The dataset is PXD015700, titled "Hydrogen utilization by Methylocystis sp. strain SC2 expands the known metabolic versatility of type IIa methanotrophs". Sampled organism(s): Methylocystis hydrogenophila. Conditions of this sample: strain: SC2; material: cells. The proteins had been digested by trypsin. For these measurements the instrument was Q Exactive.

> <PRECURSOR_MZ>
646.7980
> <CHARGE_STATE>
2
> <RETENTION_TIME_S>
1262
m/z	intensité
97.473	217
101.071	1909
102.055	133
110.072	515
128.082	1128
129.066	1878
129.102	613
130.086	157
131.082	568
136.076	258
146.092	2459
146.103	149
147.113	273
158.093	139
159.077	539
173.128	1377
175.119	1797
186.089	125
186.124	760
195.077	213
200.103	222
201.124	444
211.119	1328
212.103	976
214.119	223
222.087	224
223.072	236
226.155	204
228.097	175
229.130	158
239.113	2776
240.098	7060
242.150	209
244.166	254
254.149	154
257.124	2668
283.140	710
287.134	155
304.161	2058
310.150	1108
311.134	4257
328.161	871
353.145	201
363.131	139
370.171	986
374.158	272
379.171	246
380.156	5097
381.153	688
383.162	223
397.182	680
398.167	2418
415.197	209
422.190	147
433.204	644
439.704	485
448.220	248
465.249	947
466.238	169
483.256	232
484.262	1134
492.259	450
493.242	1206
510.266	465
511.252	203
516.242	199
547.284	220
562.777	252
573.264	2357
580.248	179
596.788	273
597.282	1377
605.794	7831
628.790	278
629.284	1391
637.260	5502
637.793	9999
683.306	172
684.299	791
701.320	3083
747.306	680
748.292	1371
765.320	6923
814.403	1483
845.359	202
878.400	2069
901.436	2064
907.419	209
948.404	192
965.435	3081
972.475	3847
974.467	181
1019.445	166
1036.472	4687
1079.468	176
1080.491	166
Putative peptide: QQASIQGM(+15.99)EER (near certain, 99%)
PTMs: oxidation on M8
Molecular formula: C50H85N17O21S
Error: -0.9 ppm
Cleavages seen: 8 of 10
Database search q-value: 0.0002
Residues whose order the peaks leave open: G7-M8
Labelled peaks: a1 at 101.071, imm. E at 102.055, AS-28 internal at 131.082, y1-17 at 158.093, AS internal at 159.077, SI-28 internal at 173.128, y1 at 175.119, QG internal at 186.089, QA internal at 200.103, SI internal at 201.124, a2 at 229.130, b2-18 at 239.113, b2-17 at 240.098, IQ internal at 242.150, b2 at 257.124, y2-17 at 287.134, y2 at 304.161, b3-18 at 310.150, b3-17 at 311.134, b3 at 328.161, y6-18^2+ at 374.158, y6^2+ at 383.162, b4-18 at 397.182, b4-17 at 398.167, b4 at 415.197, y3 at 433.204, y7^2+ at 439.704, b5-18 at 510.266, b5-17 at 511.252, y4-64 at 516.242, y5-64 at 573.264, y5 at 637.260, precursor-18^2+ at 637.793, y6-64 at 701.320, y6-18 at 747.306, y6-17 at 748.292, y6 at 765.320, y7-64 at 814.403, y7 at 878.400, y8-64 at 901.436, y8-17 at 948.404, y8 at 965.435, y9-64 at 972.475, y9-17 at 1019.445, y9 at 1036.472